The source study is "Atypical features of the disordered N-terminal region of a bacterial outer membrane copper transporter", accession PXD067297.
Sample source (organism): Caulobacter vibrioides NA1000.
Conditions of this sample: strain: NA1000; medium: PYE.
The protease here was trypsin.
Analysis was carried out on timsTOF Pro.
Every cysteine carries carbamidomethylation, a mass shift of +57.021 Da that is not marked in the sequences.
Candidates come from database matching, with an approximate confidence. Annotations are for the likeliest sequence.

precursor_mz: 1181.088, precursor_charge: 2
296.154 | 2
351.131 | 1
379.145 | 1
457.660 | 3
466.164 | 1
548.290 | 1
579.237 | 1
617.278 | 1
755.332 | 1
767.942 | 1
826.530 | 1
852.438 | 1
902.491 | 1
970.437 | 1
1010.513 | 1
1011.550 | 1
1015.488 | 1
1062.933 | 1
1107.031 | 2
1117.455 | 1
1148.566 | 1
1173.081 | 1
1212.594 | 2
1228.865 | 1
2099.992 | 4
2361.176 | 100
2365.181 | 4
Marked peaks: no ion series assigned
Possible identities: not identified
Neutral mass: 2360.161 Da